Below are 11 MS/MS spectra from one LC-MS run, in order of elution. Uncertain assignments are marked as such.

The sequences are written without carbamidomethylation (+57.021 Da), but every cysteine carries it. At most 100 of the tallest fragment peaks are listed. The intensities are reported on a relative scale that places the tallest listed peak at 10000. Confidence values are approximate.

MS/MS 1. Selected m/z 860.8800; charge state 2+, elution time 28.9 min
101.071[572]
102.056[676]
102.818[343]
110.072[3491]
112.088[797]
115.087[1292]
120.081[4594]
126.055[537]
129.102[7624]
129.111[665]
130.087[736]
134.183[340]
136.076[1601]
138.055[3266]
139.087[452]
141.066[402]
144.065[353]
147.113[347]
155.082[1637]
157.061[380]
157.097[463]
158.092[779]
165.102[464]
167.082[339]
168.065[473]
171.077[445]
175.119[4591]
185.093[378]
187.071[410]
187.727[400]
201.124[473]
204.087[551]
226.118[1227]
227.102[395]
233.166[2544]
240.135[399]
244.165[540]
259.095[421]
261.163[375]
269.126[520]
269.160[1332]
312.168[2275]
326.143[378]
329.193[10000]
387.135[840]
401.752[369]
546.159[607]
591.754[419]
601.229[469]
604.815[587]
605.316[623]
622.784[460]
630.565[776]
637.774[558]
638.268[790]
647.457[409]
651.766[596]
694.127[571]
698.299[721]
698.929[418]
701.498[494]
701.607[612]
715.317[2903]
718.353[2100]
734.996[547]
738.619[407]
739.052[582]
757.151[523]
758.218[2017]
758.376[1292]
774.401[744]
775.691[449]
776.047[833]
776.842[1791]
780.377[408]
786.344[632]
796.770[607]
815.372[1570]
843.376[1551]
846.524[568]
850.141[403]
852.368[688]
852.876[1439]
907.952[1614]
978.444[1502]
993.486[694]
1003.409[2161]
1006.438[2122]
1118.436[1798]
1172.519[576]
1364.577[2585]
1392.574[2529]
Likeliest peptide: FLGERDCGAPCEPGR
Conf.: 99%
Bonds covered: 9 of 14 | Order taken from the database: F1-L2, G3-E4, P10-E12, P13-G14
Matched peaks: 102.06: imm E, 112.09: imm R-NH3, 120.08: imm F, 155.08: internal-PG, 158.09: y1-NH3, 175.12: y1, 187.07: internal-GE, 226.12: internal-GAP, 227.10: internal-EP, 233.17: a2, 261.16: b2, 312.17: y3-NH3, 329.19: y3, 387.14: internal-PCE, 601.23: y5-NH3, 637.77: y11^2, 698.30: y6-NH3, 715.32: y6, 718.35: b6, 786.34: y7, 843.38: y8, 852.37: precursor-NH3^2, 978.44: a9, 1003.41: y9, 1006.44: b9, 1118.44: y10, 1364.58: a12, 1392.57: b12

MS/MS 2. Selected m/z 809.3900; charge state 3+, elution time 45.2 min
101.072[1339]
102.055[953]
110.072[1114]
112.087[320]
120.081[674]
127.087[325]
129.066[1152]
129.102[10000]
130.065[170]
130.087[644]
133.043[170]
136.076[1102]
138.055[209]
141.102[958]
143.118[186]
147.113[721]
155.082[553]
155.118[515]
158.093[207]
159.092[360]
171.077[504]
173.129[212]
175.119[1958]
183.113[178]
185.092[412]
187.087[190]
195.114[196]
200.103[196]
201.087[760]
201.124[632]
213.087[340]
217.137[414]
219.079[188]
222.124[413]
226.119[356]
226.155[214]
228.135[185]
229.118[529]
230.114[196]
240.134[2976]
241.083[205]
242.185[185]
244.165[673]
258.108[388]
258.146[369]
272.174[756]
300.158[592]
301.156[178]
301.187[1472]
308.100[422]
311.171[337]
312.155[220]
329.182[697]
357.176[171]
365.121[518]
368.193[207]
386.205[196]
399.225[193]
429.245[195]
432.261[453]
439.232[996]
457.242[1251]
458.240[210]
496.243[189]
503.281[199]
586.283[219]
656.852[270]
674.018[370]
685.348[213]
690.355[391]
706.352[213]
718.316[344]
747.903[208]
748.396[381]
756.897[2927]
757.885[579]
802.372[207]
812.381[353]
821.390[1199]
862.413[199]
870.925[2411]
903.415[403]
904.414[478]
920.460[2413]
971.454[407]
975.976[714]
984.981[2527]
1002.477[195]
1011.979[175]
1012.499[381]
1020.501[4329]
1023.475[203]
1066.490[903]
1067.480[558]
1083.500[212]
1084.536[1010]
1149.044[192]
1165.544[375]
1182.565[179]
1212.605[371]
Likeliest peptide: GAEKAEVVETTQVYTEEETRR as its M+1 isotope
Conf.: 90%
Bonds covered: 14 of 20 | Order taken from the database: G1-A2, E9-T10, T11-Q12, T15-E16, T19-R20
Matched peaks: 101.07: a2, 102.06: imm E, 112.09: imm R-NH3, 129.07: b2, 136.08: imm Y, 158.09: y1-NH3, 175.12: y1, 185.09: b4-NH3^2, 201.09: internal-AE, 201.12: internal-EV-CO, 228.14: internal-QV, 229.12: internal-EV, 230.11: a3, 240.13: internal-EK-H2O, 258.11: b3, 258.15: internal-EK, 300.16: internal-AEV, 311.17: internal-AEK-H2O, 329.18: internal-AEK, 368.19: b4-H2O, 386.21: b4, 399.23: internal-AEVV, 429.25: a5, 432.26: y3, 439.23: b5-H2O, 457.24: b5, 586.28: b6, 685.35: b7, 690.36: y5, 706.35: y11^2, 802.37: y6-NH3, 812.38: y13-H2O^2, 821.39: y13^2, 862.41: y14-NH3^2, 870.93: y14^2, 903.42: y7-NH3, 904.41: y7-NH3 M+1, 920.46: y7, 975.98: y16-H2O^2, 984.98: y16^2, 1011.98: y17-NH3^2, 1020.50: y17^2, 1066.49: y8-NH3, 1083.50: y8, 1084.54: y18^2, 1165.54: y9-NH3, 1182.57: y9

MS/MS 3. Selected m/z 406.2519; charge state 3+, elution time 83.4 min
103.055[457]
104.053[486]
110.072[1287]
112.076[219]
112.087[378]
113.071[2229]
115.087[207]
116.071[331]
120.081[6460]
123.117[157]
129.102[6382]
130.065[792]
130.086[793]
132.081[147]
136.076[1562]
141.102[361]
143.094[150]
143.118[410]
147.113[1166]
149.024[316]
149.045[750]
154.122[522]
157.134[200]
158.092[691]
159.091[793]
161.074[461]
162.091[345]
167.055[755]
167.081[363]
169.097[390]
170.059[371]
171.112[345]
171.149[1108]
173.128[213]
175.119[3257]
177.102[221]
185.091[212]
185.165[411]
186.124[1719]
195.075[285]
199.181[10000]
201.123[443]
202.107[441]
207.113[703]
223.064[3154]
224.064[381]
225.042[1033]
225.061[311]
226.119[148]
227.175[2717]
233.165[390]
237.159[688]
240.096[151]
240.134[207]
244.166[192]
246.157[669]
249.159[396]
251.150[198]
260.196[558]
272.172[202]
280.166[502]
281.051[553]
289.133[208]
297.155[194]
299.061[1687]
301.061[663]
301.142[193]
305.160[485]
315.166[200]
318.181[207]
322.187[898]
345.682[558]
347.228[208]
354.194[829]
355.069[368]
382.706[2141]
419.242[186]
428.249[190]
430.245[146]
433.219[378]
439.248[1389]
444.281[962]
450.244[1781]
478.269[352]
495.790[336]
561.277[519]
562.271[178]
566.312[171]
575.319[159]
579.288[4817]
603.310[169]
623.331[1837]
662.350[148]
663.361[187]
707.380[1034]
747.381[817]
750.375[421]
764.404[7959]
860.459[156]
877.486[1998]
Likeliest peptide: LLLLGKEQFR
Conf.: 99%
Bonds covered: 8 of 9 | Order taken from the database: none
Matched peaks: 112.09: imm R-NH3, 120.08: imm F, 143.12: internal-LG-CO, 158.09: y1-NH3, 171.11: internal-LG, 175.12: y1, 186.12: internal-GK, 199.18: a2, 227.18: b2, 297.16: internal-GKE-H2O, 305.16: y2-NH3, 315.17: internal-GKE, 322.19: y2, 345.68: y5-NH3^2, 354.19: y5^2, 382.71: y6^2, 428.25: internal-LGKE, 430.25: y7-H2O^2, 433.22: y3-NH3, 439.25: y7^2, 450.24: y3, 495.79: y8^2, 561.28: y4-H2O, 579.29: y4, 707.38: y5, 747.38: y6-NH3, 764.40: y6, 860.46: y7-NH3, 877.49: y7

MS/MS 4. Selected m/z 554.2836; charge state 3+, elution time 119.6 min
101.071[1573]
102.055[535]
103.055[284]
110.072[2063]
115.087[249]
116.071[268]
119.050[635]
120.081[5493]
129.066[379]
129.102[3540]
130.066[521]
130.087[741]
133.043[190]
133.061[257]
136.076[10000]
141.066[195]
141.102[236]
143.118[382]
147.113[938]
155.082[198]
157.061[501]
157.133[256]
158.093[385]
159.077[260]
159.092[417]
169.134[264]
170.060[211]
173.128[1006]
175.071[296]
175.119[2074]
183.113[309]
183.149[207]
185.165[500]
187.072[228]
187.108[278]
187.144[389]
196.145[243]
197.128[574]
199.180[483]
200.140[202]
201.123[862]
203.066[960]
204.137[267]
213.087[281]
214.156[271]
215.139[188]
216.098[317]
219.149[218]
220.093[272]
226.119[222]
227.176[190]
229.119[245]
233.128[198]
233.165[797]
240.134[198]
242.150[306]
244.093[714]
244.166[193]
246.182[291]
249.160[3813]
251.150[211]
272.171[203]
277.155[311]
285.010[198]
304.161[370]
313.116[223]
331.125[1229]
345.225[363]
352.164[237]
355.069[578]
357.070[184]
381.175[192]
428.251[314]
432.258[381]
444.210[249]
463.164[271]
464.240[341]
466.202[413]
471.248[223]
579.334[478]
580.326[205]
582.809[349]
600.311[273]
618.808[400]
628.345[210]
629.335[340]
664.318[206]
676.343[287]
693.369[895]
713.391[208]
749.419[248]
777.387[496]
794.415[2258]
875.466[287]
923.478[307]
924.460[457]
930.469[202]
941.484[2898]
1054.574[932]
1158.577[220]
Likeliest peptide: YISDQLFTNFKER
Conf.: 99%
Bonds covered: 9 of 12 | Order taken from the database: Y1-I2, S3-Q5
Matched peaks: 101.07: imm Q, 102.06: imm E, 120.08: imm F, 136.08: imm Y, 158.09: y1-NH3, 173.13: internal-IS-CO, 175.07: internal-SD-CO, 175.12: y1, 183.11: internal-IS-H2O, 201.12: internal-IS, 203.07: internal-SD, 214.16: internal-QL-CO, 216.10: internal-TN, 242.15: internal-QL, 244.09: internal-DQ, 249.16: a2, 277.16: b2, 304.16: y2, 313.12: internal-SDQ-H2O, 331.13: internal-SDQ, 432.26: y3, 444.21: internal-ISDQ, 471.25: y7^2, 579.33: y4, 582.81: y9-H2O^2, 676.34: y5-NH3, 693.37: y5, 777.39: y6-NH3, 794.42: y6, 923.48: y7-H2O, 924.46: y7-NH3, 941.48: y7, 1054.57: y8

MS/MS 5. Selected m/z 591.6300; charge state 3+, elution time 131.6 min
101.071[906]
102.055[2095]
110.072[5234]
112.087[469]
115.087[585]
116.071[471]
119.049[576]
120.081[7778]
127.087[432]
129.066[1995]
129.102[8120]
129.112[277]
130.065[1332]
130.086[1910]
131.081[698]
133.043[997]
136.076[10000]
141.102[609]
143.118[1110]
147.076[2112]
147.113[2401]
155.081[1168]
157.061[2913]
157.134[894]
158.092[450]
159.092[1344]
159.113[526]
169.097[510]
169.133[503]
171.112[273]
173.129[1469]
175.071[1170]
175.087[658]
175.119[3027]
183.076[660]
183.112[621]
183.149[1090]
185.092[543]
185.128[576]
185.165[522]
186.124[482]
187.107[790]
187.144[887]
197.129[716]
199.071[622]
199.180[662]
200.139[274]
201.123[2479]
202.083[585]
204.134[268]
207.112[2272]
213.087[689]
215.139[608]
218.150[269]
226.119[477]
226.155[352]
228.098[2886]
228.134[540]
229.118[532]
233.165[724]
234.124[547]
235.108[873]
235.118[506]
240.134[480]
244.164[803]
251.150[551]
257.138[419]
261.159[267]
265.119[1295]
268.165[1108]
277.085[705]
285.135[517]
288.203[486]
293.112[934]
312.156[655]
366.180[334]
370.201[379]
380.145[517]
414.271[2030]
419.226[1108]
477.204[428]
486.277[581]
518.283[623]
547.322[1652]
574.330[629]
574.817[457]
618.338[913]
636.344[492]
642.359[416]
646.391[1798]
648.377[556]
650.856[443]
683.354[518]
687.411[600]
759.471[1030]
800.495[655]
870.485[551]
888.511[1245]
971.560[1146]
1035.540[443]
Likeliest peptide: SSAYESLM[Oxidation]EIVKNSAK
Conf.: 99%
Bonds covered: 11 of 15 | Order taken from the database: A3-E5, N13-S14
Matched peaks: 102.06: imm E, 129.10: y1-H2O, 130.09: y1-NH3, 136.08: imm Y, 147.08: a2, 147.11: y1, 157.06: b2-H2O, 175.07: b2, 200.14: y2-H2O, 201.12: y2-NH3, 218.15: y2, 228.10: b3-H2O, 380.15: internal-YES, 419.23: y4, 477.20: internal-ESLM[Oxidation], 486.28: y9-CH4SO^2, 518.28: y9^2, 547.32: y5, 574.82: y10^2, 618.34: y11^2, 646.39: y6, 759.47: y7, 888.51: y8, 1035.54: y9

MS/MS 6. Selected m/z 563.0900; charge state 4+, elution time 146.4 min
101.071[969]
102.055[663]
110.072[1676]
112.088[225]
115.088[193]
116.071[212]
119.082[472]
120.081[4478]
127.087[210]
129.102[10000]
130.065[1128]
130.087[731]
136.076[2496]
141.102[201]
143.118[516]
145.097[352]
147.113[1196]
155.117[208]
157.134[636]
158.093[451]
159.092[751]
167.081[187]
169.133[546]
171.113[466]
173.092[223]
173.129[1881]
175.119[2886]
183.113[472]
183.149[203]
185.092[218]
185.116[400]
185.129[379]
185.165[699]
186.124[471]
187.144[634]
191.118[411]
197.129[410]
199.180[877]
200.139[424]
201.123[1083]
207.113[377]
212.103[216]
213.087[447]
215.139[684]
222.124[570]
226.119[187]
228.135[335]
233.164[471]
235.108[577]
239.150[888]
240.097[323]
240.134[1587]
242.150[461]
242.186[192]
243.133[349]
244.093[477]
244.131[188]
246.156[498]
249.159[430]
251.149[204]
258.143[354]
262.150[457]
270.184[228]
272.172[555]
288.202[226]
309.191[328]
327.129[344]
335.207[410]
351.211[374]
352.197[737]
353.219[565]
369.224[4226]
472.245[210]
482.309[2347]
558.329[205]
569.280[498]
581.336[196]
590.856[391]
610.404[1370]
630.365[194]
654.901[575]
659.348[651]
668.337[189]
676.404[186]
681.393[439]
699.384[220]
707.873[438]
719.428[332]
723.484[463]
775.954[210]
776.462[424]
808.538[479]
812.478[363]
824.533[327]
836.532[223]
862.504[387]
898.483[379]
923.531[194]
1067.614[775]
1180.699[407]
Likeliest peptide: QKLQTVLEKINETLKLPPR as its M+1 isotope
Conf.: 85%
Next best: none of these, probability 15%
Bonds covered: 12 of 18 | Order taken from the database: Q1-V6, N11-E12
Matched peaks: 101.07: a1, 102.06: imm E, 112.09: imm R-NH3, 120.08: b2-H2O^2, 158.09: y1-NH3, 175.12: y1, 185.12: y3^2, 239.15: b2-H2O, 240.13: b2-NH3, 272.17: y2, 351.21: y3-H2O, 352.20: y3-NH3, 353.22: b3-NH3, 369.22: y3, 482.31: y4, 558.33: precursor-H2O^4, 581.34: b5-H2O, 590.86: y10^2, 610.40: y5, 654.90: y11^2, 681.39: b6-NH3, 719.43: y12^2, 723.48: y6, 775.95: y13^2, 776.46: y13^2 M+1, 824.53: y7, 923.53: b8-NH3, 1067.61: y9, 1180.70: y10

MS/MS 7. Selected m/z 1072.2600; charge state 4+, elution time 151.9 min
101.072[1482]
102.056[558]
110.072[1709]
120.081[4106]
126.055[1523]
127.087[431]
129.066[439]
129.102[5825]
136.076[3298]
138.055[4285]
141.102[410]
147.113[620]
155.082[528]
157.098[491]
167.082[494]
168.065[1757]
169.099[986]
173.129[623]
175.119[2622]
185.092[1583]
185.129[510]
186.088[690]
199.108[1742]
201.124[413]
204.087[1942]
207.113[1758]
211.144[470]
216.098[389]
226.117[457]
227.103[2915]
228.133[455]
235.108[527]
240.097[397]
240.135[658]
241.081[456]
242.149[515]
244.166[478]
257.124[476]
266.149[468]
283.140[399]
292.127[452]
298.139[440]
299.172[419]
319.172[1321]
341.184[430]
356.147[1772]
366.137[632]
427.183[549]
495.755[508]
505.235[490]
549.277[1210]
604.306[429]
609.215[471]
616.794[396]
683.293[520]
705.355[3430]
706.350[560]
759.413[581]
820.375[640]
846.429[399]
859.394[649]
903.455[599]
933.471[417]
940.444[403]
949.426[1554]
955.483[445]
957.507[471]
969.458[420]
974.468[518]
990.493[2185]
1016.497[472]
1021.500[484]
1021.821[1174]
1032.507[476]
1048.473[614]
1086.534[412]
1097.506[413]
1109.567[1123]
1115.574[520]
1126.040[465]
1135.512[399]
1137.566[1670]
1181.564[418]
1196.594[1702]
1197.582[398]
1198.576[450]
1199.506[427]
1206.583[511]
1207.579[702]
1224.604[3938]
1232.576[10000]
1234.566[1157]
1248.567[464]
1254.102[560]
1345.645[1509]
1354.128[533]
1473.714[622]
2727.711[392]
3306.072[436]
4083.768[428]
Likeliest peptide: SFGTRPLSSGFSPEEAQQQDEEFEKKIPSVEDSLGEGSR as its M+1 isotope
Conf.: 75%
Next best: SFGTRPLSSGFSPEEAQ[Deamidated]QQDEEFEKKIPSVEDSLGEGSR, probability 10%; none of these, probability 15%
Matched peaks (top candidate): 101.07: imm Q, 102.06: imm E, 120.08: imm F, 157.10: internal-SP-CO, 167.08: internal-SP-H2O, 173.13: internal-LS-CO, 175.12: y1, 185.09: internal-SP, 199.11: internal-PE-CO, 201.12: internal-LS, 207.11: a2, 211.14: internal-PL, 216.10: y4-NH3^2, 227.10: internal-PE, 235.11: b2, 257.12: internal-QQ, 292.13: b3, 319.17: y3, 356.15: internal-PEE, 427.18: internal-PEEA, 495.76: b10^2, 505.24: y5, 549.28: b5, 616.79: y12^2, 683.29: internal-PEEAQQ, 705.36: y7, 759.41: b7, 820.38: y8, 933.47: b9, 949.43: y9, 990.49: b10, 1048.47: y10, 1109.57: a11, 1126.04: y20^2, 1135.51: y11, 1137.57: b11, 1181.56: y21-NH3^2, 1206.58: b12-H2O, 1207.58: b12-NH3, 1224.60: b12, 1232.58: y12, 1254.10: y22^2, 1345.65: y13

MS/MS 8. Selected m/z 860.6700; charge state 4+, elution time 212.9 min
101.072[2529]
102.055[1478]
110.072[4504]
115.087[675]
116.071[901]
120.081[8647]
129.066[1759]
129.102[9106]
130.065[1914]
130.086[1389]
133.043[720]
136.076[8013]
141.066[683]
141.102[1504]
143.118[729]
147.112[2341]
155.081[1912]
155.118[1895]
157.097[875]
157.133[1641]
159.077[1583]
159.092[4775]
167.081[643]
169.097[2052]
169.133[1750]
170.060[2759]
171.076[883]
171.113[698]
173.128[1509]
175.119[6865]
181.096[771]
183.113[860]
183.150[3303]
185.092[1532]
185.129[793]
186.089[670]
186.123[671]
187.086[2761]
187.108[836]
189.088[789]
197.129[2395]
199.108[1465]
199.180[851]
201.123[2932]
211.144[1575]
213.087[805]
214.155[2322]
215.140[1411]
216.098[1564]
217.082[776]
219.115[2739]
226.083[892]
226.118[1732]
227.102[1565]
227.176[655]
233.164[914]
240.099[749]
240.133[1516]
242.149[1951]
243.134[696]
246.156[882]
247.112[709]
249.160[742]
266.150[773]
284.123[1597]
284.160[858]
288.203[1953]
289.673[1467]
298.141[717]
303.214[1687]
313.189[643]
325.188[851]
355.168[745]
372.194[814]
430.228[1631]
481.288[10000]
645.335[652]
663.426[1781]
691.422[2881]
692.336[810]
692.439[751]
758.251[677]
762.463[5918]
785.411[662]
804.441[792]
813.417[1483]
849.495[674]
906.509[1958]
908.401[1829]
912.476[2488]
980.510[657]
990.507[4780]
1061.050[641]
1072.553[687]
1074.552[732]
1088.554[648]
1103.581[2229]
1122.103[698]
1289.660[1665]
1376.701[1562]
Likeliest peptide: RPLNPLASGQGTSEEN[Deamidated]TFYSWLEGLCVEKR
Conf.: 55%
Next best: RPLNPLASGQ[Deamidated]GTSEENTFYSWLEGLCVEKR, probability 30%; none of these, probability 15%
The doubt is over which residue is modified.
Matched peaks (top candidate): 101.07: imm Q, 102.06: imm E, 120.08: imm F, 133.04: imm C(cam), 136.08: imm Y, 159.09: imm W, 175.12: y1, 216.10: internal-ASG, 289.67: b5^2, 303.21: y2, 325.19: internal-PLN, 481.29: b4, 645.34: y10^2, 663.43: a6, 691.42: b6, 762.46: b7, 804.44: y6, 849.50: b8, 906.51: b9, 990.51: y8, 1103.58: y9, 1289.66: y10, 1376.70: y11

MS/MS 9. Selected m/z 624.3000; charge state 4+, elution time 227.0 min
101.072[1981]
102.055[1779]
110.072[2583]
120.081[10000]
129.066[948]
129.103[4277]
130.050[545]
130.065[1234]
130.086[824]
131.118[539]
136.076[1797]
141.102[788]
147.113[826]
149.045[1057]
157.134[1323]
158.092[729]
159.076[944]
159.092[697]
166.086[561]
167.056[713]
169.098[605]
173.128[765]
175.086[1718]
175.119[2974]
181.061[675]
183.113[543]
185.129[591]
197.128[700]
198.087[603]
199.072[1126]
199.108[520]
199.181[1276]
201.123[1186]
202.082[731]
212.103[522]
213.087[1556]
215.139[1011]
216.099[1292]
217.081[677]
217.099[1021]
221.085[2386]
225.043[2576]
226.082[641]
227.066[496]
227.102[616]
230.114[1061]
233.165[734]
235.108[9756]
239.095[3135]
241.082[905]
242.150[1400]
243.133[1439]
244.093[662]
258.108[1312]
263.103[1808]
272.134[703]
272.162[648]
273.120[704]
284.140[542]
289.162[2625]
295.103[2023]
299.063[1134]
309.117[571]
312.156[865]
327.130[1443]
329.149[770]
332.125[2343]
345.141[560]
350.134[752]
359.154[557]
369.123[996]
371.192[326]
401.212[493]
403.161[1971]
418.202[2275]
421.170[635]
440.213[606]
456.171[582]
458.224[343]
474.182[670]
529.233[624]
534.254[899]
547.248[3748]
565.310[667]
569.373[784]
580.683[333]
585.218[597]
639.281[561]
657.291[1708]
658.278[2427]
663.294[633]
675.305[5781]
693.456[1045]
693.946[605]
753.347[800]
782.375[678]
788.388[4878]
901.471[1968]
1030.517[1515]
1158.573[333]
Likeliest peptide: DFSALESQLQDTQELLQEENR as its M+1 isotope
Conf.: 90%
Bonds covered: 14 of 20 | Order taken from the database: D1-F2, S7-T12
Matched peaks: 101.07: imm Q, 102.06: imm E, 120.08: imm F, 157.13: internal-AL-CO, 158.09: y1-NH3, 159.08: internal-SA, 175.12: y1, 185.13: internal-AL, 198.09: internal-SQ-H2O, 199.07: internal-ES-H2O, 212.10: internal-TQ-H2O, 215.14: internal-LE-CO, 216.10: internal-SQ, 217.08: internal-ES, 230.11: internal-TQ, 235.11: a2, 242.15: internal-QL, 243.13: internal-LE, 244.09: internal-QD, 258.11: internal-QE, 263.10: b2, 272.13: y2-NH3, 272.16: internal-SAL, 289.16: y2, 327.13: internal-ESQ-H2O, 329.15: y5-H2O^2, 332.13: b3-H2O, 345.14: internal-ESQ, 350.13: b3, 359.15: internal-TQE, 371.19: internal-QEL, 403.16: b4-H2O, 418.20: y3, 421.17: b4, 458.22: internal-LESQ, 474.18: internal-DTQE, 529.23: y4-H2O, 534.25: b5, 547.25: y4, 657.29: y5-H2O, 658.28: y5-NH3, 663.29: b6, 675.31: y5, 788.39: y6, 901.47: y7, 1030.52: y8, 1158.57: y9

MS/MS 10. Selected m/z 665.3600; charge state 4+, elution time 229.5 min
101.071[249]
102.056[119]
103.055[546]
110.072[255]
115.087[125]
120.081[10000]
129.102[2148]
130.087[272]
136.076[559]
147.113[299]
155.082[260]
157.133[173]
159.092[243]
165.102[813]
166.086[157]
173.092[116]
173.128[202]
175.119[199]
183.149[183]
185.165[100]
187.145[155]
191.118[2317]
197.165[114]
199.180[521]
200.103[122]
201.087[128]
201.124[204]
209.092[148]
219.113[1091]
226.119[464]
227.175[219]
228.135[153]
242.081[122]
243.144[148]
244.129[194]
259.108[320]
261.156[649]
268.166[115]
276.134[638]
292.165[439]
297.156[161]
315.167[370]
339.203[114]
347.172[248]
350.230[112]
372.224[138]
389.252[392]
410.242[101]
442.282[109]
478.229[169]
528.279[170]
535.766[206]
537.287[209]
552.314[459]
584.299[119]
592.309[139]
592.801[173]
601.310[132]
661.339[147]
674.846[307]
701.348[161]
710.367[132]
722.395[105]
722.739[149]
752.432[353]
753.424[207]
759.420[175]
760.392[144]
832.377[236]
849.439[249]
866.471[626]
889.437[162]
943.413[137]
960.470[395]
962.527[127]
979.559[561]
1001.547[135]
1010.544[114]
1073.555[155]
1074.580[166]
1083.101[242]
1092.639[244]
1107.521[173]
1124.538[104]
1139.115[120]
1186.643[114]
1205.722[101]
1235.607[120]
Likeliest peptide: FAFQAEVNRMMKLIINSLYKNK
Conf.: 99%
Bonds covered: 11 of 21 | Order taken from the database: F1-A2, F3-Q4, A5-K12, S17-L18
Matched peaks: 101.07: imm Q, 102.06: imm E, 120.08: imm F, 129.10: y1-H2O, 130.09: y1-NH3, 136.08: imm Y, 147.11: y1, 173.09: internal-AE-CO, 173.13: internal-SL-CO, 191.12: a2, 199.18: internal-LI-CO, 200.10: internal-QA, 201.09: internal-AE, 201.12: internal-SL, 219.11: b2, 227.18: internal-LI, 228.14: internal-IN, 243.14: y2-H2O, 244.13: y2-NH3, 261.16: y2, 276.13: internal-FQ, 292.17: internal-YK, 297.16: internal-INS-H2O, 315.17: internal-INS, 347.17: internal-AFQ, 372.22: y3-NH3, 389.25: y3, 478.23: internal-NSLY, 552.31: y4, 722.40: y18^3, 752.43: y6, 849.44: y7-NH3, 866.47: y7, 962.53: y8-NH3, 979.56: y8, 1074.58: y18-NH3^2, 1083.10: y18^2, 1092.64: y9, 1205.72: y10

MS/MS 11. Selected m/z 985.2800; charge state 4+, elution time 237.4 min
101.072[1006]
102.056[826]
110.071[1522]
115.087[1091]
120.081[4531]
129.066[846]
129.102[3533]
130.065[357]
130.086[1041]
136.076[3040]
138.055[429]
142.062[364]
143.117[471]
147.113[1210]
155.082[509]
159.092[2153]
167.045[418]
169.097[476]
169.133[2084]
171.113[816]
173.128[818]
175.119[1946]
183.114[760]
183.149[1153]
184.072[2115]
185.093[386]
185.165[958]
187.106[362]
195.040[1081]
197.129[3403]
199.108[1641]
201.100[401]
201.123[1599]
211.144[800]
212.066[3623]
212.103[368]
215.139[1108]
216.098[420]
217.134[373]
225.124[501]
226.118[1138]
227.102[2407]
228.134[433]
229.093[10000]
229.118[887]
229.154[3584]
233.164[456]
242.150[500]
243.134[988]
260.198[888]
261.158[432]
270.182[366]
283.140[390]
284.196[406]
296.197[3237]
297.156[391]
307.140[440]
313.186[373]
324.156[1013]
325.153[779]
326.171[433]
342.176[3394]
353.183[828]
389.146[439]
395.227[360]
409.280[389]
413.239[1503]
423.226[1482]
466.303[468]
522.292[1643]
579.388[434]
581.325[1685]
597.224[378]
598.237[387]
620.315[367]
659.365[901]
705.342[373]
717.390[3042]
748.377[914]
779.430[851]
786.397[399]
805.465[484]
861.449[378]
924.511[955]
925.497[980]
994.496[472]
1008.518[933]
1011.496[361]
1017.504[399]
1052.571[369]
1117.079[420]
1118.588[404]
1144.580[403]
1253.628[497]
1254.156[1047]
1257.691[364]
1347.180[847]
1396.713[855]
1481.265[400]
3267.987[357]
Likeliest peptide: NNIPEPVVIGIVWSSVMSTVEWNKKEELVAEQAIK as its M+1 isotope
Conf.: 85%
Next best: none of these, probability 15%
Bonds covered: 9 of 34 | Order taken from the database: P4-I9, G10-W13, S14-V16, M17-K24, K25-V29, A30-A33
Matched peaks: 101.07: imm Q, 102.06: imm E, 129.10: y1-H2O, 130.09: y1-NH3, 147.11: y1, 159.09: imm W, 201.10: a2, 212.07: b2-NH3, 229.09: b2, 260.20: y2, 270.18: internal-VIG, 284.20: internal-IGI, 296.20: internal-PVV, 313.19: internal-QAI, 324.16: internal-PEP, 325.15: b3-NH3, 326.17: internal-EPV, 342.18: b3, 409.28: internal-PVVI, 413.24: internal-ELVA, 466.30: internal-PVVIG, 522.29: internal-PEPVV, 579.39: internal-PVVIGI, 659.37: y6, 1117.08: y19^2, 1253.63: y22^2, 1257.69: y11, 1481.27: y26^2

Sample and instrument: Organism(s): Homo sapiens. Digestion was done with trypsin. Spectra were acquired by HCD fragmentation.